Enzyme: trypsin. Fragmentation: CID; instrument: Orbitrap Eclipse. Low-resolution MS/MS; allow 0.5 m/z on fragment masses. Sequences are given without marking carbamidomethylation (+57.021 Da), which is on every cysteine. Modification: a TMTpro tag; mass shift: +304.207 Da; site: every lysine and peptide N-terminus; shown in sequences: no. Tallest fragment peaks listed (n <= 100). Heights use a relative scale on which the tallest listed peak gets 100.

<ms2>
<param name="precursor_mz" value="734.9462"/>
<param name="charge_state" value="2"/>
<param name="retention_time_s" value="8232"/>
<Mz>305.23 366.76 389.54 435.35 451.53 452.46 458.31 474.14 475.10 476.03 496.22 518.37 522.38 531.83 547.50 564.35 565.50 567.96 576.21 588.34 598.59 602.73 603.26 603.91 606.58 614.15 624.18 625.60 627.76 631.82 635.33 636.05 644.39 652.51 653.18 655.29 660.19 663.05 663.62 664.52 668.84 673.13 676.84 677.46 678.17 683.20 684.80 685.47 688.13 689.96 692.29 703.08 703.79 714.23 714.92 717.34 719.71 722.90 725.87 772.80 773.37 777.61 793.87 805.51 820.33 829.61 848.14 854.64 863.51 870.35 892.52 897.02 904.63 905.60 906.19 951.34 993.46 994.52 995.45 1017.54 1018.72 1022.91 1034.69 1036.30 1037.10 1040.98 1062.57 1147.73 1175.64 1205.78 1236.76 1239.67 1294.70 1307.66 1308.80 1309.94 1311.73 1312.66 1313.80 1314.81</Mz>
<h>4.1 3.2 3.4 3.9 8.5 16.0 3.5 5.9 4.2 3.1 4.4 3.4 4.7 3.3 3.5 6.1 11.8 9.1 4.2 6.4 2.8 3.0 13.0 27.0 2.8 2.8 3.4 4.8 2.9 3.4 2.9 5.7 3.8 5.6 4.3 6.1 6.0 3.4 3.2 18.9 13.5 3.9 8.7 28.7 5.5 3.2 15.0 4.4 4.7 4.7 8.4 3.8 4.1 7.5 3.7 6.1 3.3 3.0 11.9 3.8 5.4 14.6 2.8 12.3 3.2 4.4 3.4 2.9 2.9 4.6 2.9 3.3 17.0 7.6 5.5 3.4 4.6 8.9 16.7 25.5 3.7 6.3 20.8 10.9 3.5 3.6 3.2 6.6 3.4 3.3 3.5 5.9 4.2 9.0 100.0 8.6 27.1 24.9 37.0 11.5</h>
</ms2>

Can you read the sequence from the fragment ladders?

The precursor at m/z 734.9462 with charge 2+ has a neutral mass of 1467.878 Da.

Starting from water plus a proton (19.018), the y series reads from the C-terminus:
y? 435.35: +416.33 = residues not identified by this step
y? 564.35: +129.00 = E
y? 805.51: +241.16 = a gap, perhaps L/I + Q
y? 904.63: +99.12 = V
Interval from the last y ion to the full peptide (MH+): 564.26 = a gap, perhaps E + M, or F + L/I, or L/I + M(+15.99), or P + Y, after taking off the terminal +304.21

The b ions, taken from the N-terminus, build up from a proton (1.007):
b1 452.46: +451.45 = F with the terminal +304.21
b2 565.50: +113.04 = L/I
b3 664.52: +99.02 = V
b4 777.61: +113.09 = L/I
b6 1034.69: +257.08 = a gap, perhaps A + W, or C(+57.02) + P, or E + Q, or R + T
b7 1147.73: +113.04 = L/I
Delta mass, final b ion to full peptide (MH+ minus water): 303.14 = a gap, perhaps F + R, or M(+15.99) + R

Joining the ladders at b 777.61 and y 564.35: 127.93 = Q

Reading, N- to C-terminus: FLVLQEL(303.14 Da) (unresolved stretches are given as masses). L = Leu or Ile.

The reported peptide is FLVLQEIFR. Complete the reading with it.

FR weighs 303.170, for the gap of 303.14.
The peptide's calculated mass is 1467.877 Da.

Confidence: confident, 99%
Annotated peaks:
305.23,y2-NH3
435.35,y3
452.46,b1
564.35,y4
565.50,b2
664.52,b3
725.87,precursor-H2O++
777.61,b4
805.51,y6
904.63,y7
1034.69,b6
1147.73,b7